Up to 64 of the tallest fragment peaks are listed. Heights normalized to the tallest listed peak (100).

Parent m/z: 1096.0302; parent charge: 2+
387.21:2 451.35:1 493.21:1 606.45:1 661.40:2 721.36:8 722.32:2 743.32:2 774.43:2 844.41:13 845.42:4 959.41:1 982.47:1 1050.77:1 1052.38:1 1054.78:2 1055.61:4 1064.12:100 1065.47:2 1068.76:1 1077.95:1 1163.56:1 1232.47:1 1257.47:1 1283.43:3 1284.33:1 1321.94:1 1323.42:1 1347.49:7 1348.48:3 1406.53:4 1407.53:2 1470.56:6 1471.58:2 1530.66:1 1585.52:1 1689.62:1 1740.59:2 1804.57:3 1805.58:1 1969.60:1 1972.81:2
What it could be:
- (+304.21)-GMLDM(+15.99)C(+57.02)GFDTGALDVIR, 99%
PTMs: a TMTpro tag on the N-terminus, oxidation on M5 and carbamidomethylation on C6
Intensity explained: 28%
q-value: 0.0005
Peaks accounted for: y3 (387.21); b2 (493.21); b4 (721.36); b4 13C (722.32); y7 (743.32); y8 (844.41); y8 13C (845.42); b8 (1232.47); b9 (1347.49); b9 13C (1348.48); y13 (1470.56); y13 13C (1471.58); b14 (1804.57); b14 13C (1805.58)

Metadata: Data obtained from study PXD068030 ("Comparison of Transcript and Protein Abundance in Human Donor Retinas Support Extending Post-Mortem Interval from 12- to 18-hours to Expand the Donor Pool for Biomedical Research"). The specimen is from Homo sapiens. Recorded for this sample: material: retina (macular punch inferior to fovea); mixed in multiplex: post-mortem interval 12 h and 18 h, 7 donors; fraction: high pH fraction 25% acetonitrile. The enzyme used for digestion was trypsin. Fragment spectra were generated by CID and measured on Orbitrap Eclipse. Expect fragment mass errors of up to 0.5 m/z.